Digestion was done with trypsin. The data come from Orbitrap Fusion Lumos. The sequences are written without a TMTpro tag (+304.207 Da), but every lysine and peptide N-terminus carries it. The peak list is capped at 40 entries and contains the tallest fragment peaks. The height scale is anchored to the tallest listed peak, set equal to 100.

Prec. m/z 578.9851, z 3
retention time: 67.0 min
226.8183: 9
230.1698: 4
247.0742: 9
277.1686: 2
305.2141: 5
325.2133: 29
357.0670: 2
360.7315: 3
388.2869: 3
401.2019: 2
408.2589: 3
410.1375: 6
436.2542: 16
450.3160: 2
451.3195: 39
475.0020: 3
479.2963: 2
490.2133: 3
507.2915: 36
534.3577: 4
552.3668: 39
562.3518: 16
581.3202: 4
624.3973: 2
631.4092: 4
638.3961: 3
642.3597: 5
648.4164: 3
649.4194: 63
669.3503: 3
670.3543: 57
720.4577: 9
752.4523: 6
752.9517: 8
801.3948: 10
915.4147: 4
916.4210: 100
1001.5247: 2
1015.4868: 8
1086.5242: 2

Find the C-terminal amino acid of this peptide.
K, that is, lysine.

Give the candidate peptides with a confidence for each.
MAYMDVAPTK (99%)

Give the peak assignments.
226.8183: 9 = ?
230.1698: 4 = ?
247.0742: 9 = int. MD
277.1686: 2 = ?
305.2141: 5 = cleaved tag
325.2133: 29 = y3++
357.0670: 2 = ?
360.7315: 3 = y4++
388.2869: 3 = ?
401.2019: 2 = ?
408.2589: 3 = a1+
410.1375: 6 = int. YMD
436.2542: 16 = b1+
450.3160: 2 = ?
451.3195: 39 = y1+
475.0020: 3 = ?
479.2963: 2 = a2+
490.2133: 3 = ?
507.2915: 36 = b2+
534.3577: 4 = y2-H2O+
552.3668: 39 = y2+
562.3518: 16 = ?
581.3202: 4 = ?
624.3973: 2 = ?
631.4092: 4 = y3-H2O+
638.3961: 3 = ?
642.3597: 5 = a3+
648.4164: 3 = ?
649.4194: 63 = y3+
669.3503: 3 = ?
670.3543: 57 = b3+
720.4577: 9 = y4+
752.4523: 6 = ?
752.9517: 8 = ?
801.3948: 10 = b4+
915.4147: 4 = ?
916.4210: 100 = b5+
1001.5247: 2 = ?
1015.4868: 8 = b6+
1086.5242: 2 = b7+

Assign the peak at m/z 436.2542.
At m/z 436.2542: b1+, corresponding to the first residue (M), charge 1+.

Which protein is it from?
Probable hydrolytic enzyme (Bd0873, Q6MPI1), residues 60 to 69.